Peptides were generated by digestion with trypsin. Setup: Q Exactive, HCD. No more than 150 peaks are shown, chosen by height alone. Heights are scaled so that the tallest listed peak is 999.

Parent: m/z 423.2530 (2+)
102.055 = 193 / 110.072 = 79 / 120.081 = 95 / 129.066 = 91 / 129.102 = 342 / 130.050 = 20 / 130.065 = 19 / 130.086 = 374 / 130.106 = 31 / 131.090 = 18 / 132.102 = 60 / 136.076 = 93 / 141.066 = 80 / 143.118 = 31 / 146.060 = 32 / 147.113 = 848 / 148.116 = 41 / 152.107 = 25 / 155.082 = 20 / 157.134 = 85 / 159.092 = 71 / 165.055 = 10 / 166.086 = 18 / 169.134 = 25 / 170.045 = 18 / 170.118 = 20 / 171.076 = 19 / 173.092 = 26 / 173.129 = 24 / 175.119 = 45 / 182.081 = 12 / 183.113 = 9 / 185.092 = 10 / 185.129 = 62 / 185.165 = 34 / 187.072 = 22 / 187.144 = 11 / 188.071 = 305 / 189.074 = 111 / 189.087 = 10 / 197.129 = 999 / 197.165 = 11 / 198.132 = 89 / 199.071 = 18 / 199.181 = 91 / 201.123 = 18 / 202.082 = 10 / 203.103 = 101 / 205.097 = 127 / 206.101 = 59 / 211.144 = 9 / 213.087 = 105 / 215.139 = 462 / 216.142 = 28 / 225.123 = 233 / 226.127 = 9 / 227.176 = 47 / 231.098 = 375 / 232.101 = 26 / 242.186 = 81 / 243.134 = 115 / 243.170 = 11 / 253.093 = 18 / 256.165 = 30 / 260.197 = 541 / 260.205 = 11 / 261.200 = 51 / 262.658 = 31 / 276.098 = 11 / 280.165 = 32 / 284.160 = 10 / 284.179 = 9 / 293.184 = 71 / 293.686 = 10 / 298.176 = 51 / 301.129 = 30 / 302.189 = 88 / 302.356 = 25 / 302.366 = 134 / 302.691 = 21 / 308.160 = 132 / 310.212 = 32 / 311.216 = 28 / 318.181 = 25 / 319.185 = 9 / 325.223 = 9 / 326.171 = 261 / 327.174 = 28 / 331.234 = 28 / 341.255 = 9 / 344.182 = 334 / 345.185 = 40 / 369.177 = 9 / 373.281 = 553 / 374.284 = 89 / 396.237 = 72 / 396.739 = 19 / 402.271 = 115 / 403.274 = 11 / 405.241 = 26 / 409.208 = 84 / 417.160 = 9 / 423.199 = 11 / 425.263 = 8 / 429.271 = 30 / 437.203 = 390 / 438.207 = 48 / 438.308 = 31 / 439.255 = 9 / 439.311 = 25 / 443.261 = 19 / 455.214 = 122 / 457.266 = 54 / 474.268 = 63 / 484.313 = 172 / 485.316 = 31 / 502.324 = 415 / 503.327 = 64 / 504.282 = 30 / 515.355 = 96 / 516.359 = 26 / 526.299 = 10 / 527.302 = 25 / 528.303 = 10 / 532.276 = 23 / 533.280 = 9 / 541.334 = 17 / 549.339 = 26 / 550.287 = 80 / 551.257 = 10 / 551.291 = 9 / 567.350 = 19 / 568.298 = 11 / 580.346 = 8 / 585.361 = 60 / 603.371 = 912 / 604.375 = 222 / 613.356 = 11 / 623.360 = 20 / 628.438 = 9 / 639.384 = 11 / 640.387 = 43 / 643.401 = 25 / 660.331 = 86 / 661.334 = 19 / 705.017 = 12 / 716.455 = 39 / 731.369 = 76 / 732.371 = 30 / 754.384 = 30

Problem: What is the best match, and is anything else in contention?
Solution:
- ELTELLK | secure

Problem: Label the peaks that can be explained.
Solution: a1+ 102.06, y1-H2O+ 129.10, y1-NH3+ 130.09, y1-NH3+ 13C 131.09, y1+ 147.11, y1+ 13C 148.12, int LL-CO 199.18, int TE-CO 203.10, int TE-H2O 213.09, a2+ 215.14, a2+ 13C 216.14, b2-H2O+ 225.12, b2-H2O+ 13C 226.13, int LL 227.18, int TE 231.10, int TE 13C 232.10, y2-H2O+ 242.19, b2+ 243.13, y2-NH3+ 243.17, y2+ 260.20, y2+ 13C 261.20, y5-H2O++ 293.18, y5-H2O++ 13C 293.69, y5++ 302.19, y5++ 13C 302.69, b3-H2O+ 326.17, b3-H2O+ 13C 327.17, b3+ 344.18, b3+ 13C 345.19, y3+ 373.28, y3+ 13C 374.28, b4-H2O+ 455.21, int LTEL 457.27, y4-H2O+ 484.31, y4-H2O+ 13C 485.32, y4+ 502.32, y4+ 13C 503.33, b5-H2O+ 568.30, y5-H2O+ 585.36, y5+ 603.37, y5+ 13C 604.38, y6+ 716.46

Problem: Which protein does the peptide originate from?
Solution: Probable sphingosine-1-phosphate lyase (lpg2176, Q5ZTI6), residues 166 to 172.

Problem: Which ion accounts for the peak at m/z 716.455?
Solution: m/z 716.455: y6+, the last 6 residues (LTELLK), charge 1+.

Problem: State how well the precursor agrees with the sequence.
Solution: The calculated value is m/z 423.2526, and the resulting error is +1.0 ppm.

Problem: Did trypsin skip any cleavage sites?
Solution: None were missed.